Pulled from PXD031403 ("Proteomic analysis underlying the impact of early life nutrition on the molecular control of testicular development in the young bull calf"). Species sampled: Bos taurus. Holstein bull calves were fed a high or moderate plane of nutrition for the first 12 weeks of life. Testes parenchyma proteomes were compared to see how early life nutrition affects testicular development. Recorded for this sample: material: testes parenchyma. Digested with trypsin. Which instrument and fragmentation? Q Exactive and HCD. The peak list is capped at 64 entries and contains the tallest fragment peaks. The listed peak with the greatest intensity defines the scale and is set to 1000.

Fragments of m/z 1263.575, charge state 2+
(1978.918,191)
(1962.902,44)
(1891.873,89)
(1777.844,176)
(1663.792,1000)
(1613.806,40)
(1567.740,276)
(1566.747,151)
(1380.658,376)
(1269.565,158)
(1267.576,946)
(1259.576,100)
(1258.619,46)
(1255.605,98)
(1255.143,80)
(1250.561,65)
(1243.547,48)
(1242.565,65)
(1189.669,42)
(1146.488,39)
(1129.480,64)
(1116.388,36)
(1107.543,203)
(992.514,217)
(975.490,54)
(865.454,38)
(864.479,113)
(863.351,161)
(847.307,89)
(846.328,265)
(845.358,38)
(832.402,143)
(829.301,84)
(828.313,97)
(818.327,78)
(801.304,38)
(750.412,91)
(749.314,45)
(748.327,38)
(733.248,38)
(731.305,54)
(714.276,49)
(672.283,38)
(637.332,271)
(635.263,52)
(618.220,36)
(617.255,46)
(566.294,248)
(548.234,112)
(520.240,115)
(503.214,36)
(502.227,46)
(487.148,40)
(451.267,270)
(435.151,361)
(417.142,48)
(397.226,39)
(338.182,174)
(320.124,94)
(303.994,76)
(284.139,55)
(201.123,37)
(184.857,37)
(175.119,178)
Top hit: DGFDISNNPWIC[+57.0215]DQNLADLYR
Estimated probability: 0.99
Mods: carbamidomethylation on C12; Calculated monoisotopic mass: 2525.1281 Da; Intensity explained: 80%; Source protein: Leucine rich alpha-2-glycoprotein 1 (LRG1, A0AAA9TBW3); Residues: 304-324; Organism: Bos taurus; Neutral mass: 2525.135 Da
Ions assigned: 175.119 = y1, 201.123 = internal IS, 284.139 = internal PW, 320.124 = b3, 338.182 = y2, 397.226 = internal PWI, 417.142 = b4-H2O, 435.151 = b4, 451.267 = y3, 520.240 = a5, 548.234 = b5, 566.294 = y4, 617.255 = b6-H2O, 635.263 = b6, 637.332 = y5, 672.283 = internal PWIC[+57.0215]D, 731.305 = b7-H2O, 749.314 = b7, 750.412 = y6, 832.402 = y13++, 846.328 = b8-NH3, 863.351 = b8, 975.490 = y8-NH3, 992.514 = y8, 1107.543 = y9, 1146.488 = b10, 1250.561 = y10-NH3, 1259.576 = b11, 1267.576 = y10, 1380.658 = y11, 1566.747 = y12, 1567.740 = y12 M+1, 1663.792 = y13, 1777.844 = y14, 1891.873 = y15, 1978.918 = y16